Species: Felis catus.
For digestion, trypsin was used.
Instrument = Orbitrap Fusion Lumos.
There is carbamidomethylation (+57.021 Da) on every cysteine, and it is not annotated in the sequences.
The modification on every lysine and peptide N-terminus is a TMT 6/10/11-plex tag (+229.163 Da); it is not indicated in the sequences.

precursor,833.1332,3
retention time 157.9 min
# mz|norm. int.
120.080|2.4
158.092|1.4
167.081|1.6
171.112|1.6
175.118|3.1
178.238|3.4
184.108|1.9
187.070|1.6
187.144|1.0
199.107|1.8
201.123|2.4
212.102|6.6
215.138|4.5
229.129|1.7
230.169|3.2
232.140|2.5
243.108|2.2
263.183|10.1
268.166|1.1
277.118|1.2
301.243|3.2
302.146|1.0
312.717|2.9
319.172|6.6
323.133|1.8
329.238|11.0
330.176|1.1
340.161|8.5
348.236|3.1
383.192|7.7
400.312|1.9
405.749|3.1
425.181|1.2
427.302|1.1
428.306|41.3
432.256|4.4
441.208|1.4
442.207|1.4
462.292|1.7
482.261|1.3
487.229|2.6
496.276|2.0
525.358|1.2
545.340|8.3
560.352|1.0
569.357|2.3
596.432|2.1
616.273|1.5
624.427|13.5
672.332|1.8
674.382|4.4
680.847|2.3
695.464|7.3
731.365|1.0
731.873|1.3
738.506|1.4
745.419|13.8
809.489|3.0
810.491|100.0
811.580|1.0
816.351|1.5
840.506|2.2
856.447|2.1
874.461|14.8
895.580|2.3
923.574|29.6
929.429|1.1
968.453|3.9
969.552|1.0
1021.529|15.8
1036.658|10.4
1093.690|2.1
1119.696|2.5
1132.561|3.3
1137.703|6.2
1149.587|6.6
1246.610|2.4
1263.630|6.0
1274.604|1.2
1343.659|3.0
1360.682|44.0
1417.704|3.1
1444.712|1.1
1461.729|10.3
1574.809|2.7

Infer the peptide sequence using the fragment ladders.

The precursor m/z of 833.1332 at charge 3+ translates to a neutral mass of 2496.378 Da.

y series, read from the C-terminus, starting from water plus a proton (19.018):
y1 175.118: +156.100 = R
y2 232.140: +57.022 = G
y3 319.172: +87.032 = S
y4 432.256: +113.084 = L/I
y5 545.340: +113.084 = L/I
y6 674.382: +129.042 = E
y7 745.419: +71.037 = A
y8 874.461: +129.042 = E
y9 1021.529: +147.068 = F
y10 1149.587: +128.058 = Q
y11 1263.630: +114.043 = N
y12 1360.682: +97.052 = P
y13 1461.729: +101.047 = T
y14 1574.809: +113.080 = L/I
Interval from the last y ion to the full peptide (MH+): 922.58 = a gap, not read here

b-ion ladder, read starting at the N-terminus, from a single proton (1.007):
b1 329.238: +328.231 = V with the terminal +229.16
b2 428.306: +99.068 = V
b3 525.358: +97.052 = P
b4 624.427: +99.069 = V
b5 695.464: +71.037 = A
b6 810.491: +115.027 = D
b7 923.574: +113.083 = L/I
b8 1036.658: +113.084 = L/I
b9 1137.703: +101.045 = T

Calculated mass 2496.379 Da; matched peptide VVPVADIITPNQFEAELLSGR. Caveat: nothing in these steps tells L from I.

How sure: 0.99
Ions assigned:
| m/z | ion |
|---|---|
| 175.12 | y1 |
| 232.14 | y2 |
| 319.17 | y3 |
| 432.26 | y4 |
| 545.34 | y5 |
| 674.38 | y6 |
| 745.42 | y7 |
| 874.46 | y8 |
| 1021.53 | y9 |
| 1149.59 | y10 |
| 1263.63 | y11 |
| 1360.68 | y12 |
| 680.85 | y12++ |
| 1461.73 | y13 |
| 731.37 | y13++ |
| 1574.81 | y14 |
| 329.24 | b1 |
| 428.31 | b2 |
| 525.36 | b3 |
| 624.43 | b4 |
| 695.46 | b5 |
| 810.49 | b6 |
| 923.57 | b7 |
| 1036.66 | b8 |
| 1137.70 | b9 |
| 158.09 | y1-NH3 |
| 302.15 | y3-NH3 |
| 856.45 | y8-H2O |
| 1132.56 | y10-NH3 |
| 1246.61 | y11-NH3 |
| 1343.66 | y12-NH3 |
| 672.33 | y12-NH3++ |
| 1444.71 | y13-NH3 |
| 1119.70 | b9-H2O |
| 301.24 | a1 |
| 400.31 | a2 |
| 596.43 | a4 |
| 895.58 | a7 |
| 171.11 | VA internal |
| 184.11 | PN-CO internal |
| 187.07 | AD internal |
| 187.14 | IT-CO internal |
| 199.11 | TP internal |
| 201.12 | LS internal |
| 212.10 | PN internal |
| 215.14 | IT internal |
| 243.11 | NQ internal |
| 268.17 | PVA internal |
| 277.12 | FE internal |
| 340.16 | PNQ internal |
| 383.19 | PVAD internal |
| 441.21 | TPNQ internal |
| 487.23 | PNQF internal |
| 496.28 | PVADI internal |
| 616.27 | PNQFE internal |
| 120.08 | Imm-F |
| 230.17 | tag ion |
| 731.87 | y13++ isotope |